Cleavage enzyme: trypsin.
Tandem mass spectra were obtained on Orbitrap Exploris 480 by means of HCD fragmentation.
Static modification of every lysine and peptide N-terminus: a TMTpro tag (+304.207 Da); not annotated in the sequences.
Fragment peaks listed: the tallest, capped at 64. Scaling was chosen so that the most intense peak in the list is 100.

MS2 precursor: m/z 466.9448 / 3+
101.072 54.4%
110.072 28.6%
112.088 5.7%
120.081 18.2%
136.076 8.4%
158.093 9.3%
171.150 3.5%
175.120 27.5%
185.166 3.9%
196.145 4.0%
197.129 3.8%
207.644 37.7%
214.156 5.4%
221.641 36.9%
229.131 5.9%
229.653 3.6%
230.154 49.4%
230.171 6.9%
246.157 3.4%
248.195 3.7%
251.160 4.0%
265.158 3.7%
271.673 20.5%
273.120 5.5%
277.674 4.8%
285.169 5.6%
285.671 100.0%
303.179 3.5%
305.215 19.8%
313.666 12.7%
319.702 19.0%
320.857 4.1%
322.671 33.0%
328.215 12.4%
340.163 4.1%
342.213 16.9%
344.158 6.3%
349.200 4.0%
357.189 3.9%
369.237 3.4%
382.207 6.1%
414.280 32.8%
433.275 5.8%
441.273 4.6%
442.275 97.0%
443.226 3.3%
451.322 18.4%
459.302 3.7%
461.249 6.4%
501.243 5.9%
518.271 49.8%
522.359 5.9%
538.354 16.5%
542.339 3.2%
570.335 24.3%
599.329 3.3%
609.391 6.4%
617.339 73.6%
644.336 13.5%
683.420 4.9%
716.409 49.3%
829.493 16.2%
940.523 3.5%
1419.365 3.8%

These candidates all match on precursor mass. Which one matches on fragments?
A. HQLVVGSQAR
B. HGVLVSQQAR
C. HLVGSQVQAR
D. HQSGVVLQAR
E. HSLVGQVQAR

Candidate A. Matches (b and y ions) = 13 for A, 4 for B, 4 for C, 7 for D and 5 for E.

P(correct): 0.99
Peak identities:
175.120  y1
246.157  y2
461.249  y4
518.271  y5
617.339  y6
716.409  y7
829.493  y8
442.275  b1
221.641  b1++
570.335  b2
285.671  b2++
683.420  b3
342.213  b3++
158.093  y1-NH3
229.131  y2-NH3
357.189  y3-NH3
501.243  y5-NH3
599.329  y6-H2O
940.523  y9-NH3
414.280  a1
542.339  a2
273.120  GSQ internal
344.158  GSQA internal
101.072  Imm-Q
110.072  Imm-H
112.088  Imm-R-NH3
305.215  intact tag